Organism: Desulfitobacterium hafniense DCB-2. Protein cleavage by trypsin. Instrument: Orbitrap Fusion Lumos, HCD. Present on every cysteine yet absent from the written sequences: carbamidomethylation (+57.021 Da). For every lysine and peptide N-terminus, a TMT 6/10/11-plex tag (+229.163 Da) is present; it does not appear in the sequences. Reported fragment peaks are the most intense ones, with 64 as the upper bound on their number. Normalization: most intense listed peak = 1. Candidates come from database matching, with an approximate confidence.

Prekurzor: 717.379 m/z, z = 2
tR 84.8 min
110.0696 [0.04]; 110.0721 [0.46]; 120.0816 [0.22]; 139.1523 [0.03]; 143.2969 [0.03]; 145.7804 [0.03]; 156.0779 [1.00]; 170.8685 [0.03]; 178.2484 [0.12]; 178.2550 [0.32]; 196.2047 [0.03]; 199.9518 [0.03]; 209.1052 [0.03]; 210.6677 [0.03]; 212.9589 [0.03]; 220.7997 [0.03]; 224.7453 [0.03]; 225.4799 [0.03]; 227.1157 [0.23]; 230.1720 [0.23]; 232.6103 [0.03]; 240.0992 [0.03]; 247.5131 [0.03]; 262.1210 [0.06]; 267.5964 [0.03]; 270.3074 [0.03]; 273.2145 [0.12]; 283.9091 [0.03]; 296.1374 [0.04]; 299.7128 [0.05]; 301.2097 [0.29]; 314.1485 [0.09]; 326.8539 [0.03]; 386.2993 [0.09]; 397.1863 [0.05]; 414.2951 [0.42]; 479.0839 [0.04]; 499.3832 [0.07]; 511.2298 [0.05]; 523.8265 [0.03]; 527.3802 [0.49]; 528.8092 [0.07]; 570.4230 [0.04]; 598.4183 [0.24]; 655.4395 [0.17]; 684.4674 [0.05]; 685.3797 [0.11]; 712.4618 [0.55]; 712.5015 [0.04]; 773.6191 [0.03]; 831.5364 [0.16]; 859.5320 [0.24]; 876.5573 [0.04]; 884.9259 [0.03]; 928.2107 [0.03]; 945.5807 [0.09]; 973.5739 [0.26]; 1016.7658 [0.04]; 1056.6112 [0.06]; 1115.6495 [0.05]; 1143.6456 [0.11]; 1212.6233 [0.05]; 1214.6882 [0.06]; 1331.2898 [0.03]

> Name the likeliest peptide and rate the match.
ALLAGGFNM[Oxidation]SAH - 0.99

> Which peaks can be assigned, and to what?
* 156.0779 = y1
* 712.4618 = b6
* 527.3802 = b3
* 110.0721 = immonium H
* 414.2951 = b2
* 301.2097 = b1
* 973.5739 = b8
* 598.4183 = b4
* 859.5320 = b7
* 230.1720 = tag ion
* 227.1157 = y2
* 120.0816 = immonium F
* 655.4395 = b5
* 831.5364 = a7
* 273.2145 = a1
* 685.3797 = precursor-CH4SO^2
* 1143.6456 = b10-CH4SO
* 945.5807 = a8
* 314.1485 = y3
* 386.2993 = a2
* 499.3832 = a3
* 1056.6112 = b9-CH4SO
* 1214.6882 = b11-CH4SO
* 262.1210 = internal FN
* 397.1863 = y4-CH4SO
* 511.2298 = y5-CH4SO
* 684.4674 = a6
* 296.1374 = y3-H2O
* 570.4230 = a4
* 209.1052 = y2-H2O